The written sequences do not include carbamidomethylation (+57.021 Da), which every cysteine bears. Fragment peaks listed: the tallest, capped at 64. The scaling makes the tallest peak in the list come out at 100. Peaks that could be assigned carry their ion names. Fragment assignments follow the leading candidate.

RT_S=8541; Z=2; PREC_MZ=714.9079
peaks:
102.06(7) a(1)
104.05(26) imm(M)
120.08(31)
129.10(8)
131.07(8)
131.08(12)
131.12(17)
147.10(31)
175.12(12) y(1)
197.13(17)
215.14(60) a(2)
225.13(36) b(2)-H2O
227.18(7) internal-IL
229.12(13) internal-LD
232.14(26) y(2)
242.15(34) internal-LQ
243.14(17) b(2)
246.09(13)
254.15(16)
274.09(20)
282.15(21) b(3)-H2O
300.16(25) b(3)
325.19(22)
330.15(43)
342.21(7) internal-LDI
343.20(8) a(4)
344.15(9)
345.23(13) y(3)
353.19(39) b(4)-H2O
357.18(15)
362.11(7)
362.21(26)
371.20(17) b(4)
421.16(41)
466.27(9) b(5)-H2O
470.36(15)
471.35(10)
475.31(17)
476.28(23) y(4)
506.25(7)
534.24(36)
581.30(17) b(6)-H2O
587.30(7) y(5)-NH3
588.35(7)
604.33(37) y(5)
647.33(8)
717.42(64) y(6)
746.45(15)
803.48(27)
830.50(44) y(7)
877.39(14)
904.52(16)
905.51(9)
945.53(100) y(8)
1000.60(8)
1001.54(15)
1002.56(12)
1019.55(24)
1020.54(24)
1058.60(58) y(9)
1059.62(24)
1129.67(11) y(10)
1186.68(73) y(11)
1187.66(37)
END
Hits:
  ELGALDILQMLGR | near certain, 99%
Molecular formula: C62H109N17O19S; Cleavages seen: 11 of 12; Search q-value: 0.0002; From protein: U5 small nuclear ribonucleoprotein 200 kDa helicase (SNRNP200, O75643); Position in protein: 843-855; Protein's organism: Homo sapiens; Neutral mass: 1427.801 Da; Specificity: one end was not made by the enzyme; Residues the ladder does not order: E1-L2

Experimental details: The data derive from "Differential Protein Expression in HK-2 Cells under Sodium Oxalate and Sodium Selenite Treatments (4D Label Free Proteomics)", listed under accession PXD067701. Species sampled: Homo sapiens. Proteolysis was carried out with trypsin. Fragmentation by HCD; spectra measured on Q Exactive.